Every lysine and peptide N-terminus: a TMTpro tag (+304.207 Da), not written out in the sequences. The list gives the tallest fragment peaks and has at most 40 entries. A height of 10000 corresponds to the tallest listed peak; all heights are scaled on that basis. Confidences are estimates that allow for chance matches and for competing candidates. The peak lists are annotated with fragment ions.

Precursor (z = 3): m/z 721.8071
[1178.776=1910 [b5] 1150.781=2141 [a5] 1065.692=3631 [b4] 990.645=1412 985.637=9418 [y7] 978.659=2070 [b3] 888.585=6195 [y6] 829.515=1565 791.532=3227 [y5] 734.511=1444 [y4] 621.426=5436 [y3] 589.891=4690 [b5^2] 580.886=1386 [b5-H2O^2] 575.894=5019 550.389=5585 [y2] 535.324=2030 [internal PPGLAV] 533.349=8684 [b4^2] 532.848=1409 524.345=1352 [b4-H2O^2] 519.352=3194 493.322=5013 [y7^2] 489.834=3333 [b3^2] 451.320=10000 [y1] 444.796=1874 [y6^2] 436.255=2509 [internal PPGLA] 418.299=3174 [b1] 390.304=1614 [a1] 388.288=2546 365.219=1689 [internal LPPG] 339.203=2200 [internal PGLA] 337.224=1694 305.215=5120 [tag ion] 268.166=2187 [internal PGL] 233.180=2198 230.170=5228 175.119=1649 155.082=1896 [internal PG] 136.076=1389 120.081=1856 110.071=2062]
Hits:
#1 LKQSLPPGLAVK [99%]
Mods: only the fixed ones; Elemental formula: C82[13C]21H178N18[15N]6O24; Calculated mass: 2162.3972 Da; Backbone bonds with an ion: 10 of 11; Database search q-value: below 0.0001; Protein: Large ribosomal subunit protein eL38 (RPL38, P63173); Residues: 56-67; Taxon: Homo sapiens; Order not shown by the fragments: K2-Q3

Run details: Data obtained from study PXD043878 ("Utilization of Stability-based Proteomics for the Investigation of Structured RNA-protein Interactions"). The sample comes from Homo sapiens. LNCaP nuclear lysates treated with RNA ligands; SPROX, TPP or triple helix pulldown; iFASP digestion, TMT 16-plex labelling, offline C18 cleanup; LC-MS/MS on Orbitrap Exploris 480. Recorded for this sample: strain: LNCaP; material: nuclear lysate. The digestion used trypsin. For these measurements the instrument was Orbitrap Exploris 480 and fragmentation was done by HCD.